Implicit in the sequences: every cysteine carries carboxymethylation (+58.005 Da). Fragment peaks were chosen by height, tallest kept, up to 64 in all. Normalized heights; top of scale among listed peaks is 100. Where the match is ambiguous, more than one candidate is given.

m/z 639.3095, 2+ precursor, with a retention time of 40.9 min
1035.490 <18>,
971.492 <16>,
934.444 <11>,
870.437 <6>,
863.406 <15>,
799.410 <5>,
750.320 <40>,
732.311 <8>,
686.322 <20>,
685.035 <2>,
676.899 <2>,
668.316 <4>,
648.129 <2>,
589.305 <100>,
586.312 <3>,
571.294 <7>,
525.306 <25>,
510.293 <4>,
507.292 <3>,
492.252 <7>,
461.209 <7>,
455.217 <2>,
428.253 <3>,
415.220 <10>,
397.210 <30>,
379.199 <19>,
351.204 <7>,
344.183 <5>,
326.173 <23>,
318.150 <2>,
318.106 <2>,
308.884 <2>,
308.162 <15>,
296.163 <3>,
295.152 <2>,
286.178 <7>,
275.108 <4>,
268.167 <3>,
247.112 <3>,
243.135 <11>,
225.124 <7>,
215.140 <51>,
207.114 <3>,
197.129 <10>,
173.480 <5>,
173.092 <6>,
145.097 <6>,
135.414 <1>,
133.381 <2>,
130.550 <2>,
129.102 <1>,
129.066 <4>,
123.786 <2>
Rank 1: EITALCPPTM[Oxidation]K
Est. probability: 0.99
Modifications: oxidation on M10
Elemental formula: C54H92N12O19S2
Monoisotopic mass: 1276.6043 Da
Explained intensity: 81%
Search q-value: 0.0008
Species: Mytilus edulis
Identified fragments:
m/z 492.252: y4+
m/z 589.305: y5+
m/z 295.152: y5++
m/z 750.320: y6+
m/z 863.406: y7+
m/z 934.444: y8+
m/z 1035.490: y9+
m/z 243.135: b2+
m/z 344.183: b3+
m/z 415.220: b4+
m/z 129.102: y1-H2O+
m/z 428.253: y4-CH4SO+
m/z 525.306: y5-CH4SO+
m/z 571.294: y5-H2O+
m/z 686.322: y6-CH4SO+
m/z 732.311: y6-H2O+
m/z 799.410: y7-CH4SO+
m/z 971.492: y9-CH4SO+
m/z 225.124: b2-H2O+
m/z 326.173: b3-H2O+
m/z 397.210: b4-H2O+
m/z 510.293: b5-H2O+
m/z 215.140: a2+
m/z 145.097: int(TA-CO)
m/z 173.092: int(TA)
m/z 247.112: int(LC-CO)
m/z 268.167: int(ITA-H2O)
m/z 275.108: int(LC)
m/z 286.178: int(ITA)
m/z 296.163: int(PPT)

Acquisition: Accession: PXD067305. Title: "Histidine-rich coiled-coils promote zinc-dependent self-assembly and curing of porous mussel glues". The sample originates from Mytilus edulis. The protease used was trypsin. Acquisition instrument: Orbitrap Fusion.